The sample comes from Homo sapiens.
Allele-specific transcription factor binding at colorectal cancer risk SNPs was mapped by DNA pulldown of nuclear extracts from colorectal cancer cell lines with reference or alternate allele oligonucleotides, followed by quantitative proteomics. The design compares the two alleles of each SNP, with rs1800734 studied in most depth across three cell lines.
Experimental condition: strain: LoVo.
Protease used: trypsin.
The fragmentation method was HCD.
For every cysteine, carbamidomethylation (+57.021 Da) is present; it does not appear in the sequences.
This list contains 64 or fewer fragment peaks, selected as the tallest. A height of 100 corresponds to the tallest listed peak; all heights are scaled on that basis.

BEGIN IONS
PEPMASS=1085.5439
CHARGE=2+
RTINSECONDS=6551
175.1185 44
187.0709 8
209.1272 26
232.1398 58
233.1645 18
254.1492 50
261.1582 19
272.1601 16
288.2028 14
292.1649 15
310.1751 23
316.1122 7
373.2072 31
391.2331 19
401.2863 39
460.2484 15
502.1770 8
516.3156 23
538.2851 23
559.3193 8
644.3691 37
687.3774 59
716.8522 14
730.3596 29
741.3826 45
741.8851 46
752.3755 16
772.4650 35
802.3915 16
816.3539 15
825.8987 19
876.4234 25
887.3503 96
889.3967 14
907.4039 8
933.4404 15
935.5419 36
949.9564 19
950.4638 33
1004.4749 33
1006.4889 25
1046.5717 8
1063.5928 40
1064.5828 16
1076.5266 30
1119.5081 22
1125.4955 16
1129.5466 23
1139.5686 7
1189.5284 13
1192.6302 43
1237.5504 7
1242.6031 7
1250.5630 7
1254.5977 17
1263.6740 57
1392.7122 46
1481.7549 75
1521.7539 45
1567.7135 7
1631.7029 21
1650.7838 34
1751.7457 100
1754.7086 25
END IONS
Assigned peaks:
ion	m/z
y1	175.1185
y2	288.2028
y3	401.2863
y4	516.3156
y5	644.3691
y6	772.4650
y8	1063.5928
y9	1192.6302
y10	1263.6740
y11	1392.7122
y12	1521.7539
y13	1650.7838
y13^2+	825.8987
y14^2+	876.4234
y15^2+	949.9564
y16^2+	1006.4889
b3	272.1601
b8	907.4039
y8-NH3	1046.5717
y12-H2O^2+	752.3755
b3-H2O	254.1492
b8-H2O	889.3967
precursor-H2O^2+	1076.5266
int LF-CO	233.1645
int LF	261.1582
int YK	292.1649
y15^2+ 13C	950.4638
Hits:
#1 ASLFTEEEAEQYKQDLIR - very strong, 99%
Modified residues: none
Formula: C95H148N24O34
Theoretical neutral mass: 2169.0590 Da
Matched intensity: 44%
Cleavages seen: 15 of 17
Source protein: Zinc finger BED domain-containing protein 4 (ZBED4, O75132)
Neutral mass: 2169.073 Da